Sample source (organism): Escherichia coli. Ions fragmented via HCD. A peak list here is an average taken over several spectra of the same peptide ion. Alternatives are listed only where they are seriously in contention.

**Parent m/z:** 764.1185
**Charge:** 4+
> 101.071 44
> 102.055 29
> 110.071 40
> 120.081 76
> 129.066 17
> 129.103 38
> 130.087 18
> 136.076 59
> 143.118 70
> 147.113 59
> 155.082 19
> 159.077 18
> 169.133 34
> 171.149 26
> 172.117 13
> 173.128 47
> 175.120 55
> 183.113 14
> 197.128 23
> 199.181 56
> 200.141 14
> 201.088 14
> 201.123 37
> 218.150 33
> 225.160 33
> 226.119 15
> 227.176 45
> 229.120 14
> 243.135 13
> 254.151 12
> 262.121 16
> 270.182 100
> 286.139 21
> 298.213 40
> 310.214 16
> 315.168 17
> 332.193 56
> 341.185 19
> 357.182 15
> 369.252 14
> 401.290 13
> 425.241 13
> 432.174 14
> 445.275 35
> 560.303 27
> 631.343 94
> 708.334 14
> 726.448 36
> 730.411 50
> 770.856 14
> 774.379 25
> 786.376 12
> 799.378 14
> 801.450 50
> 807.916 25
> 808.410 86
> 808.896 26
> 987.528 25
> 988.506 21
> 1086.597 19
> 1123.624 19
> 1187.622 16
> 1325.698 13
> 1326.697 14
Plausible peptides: {"VVGAM(+15.99)TGPVAQYGDQEFTGAEQAVADINAK": "90%"}
Modified residues: oxidation on M5
Matched intensity: 41%
Bond coverage: 8 of 29
Residues the ladder does not order: V1-Q22
Fragment matches: [(147.113, "y1"), (218.150, "y2"), (332.193, "y3"), (445.275, "y4"), (560.303, "y5"), (631.343, "y6"), (730.411, "y7"), (801.450, "y8"), (129.103, "y1-H2O"), (130.087, "y1-NH3"), (200.141, "y2-H2O"), (201.123, "y2-NH3"), (315.168, "y3-NH3"), (171.149, "a2"), (254.151, "int(GPV)"), (286.139, "int(VAD)"), (357.182, "int(AVAD)"), (101.071, "Q immonium"), (102.055, "E immonium"), (120.081, "F immonium"), (136.076, "Y immonium")]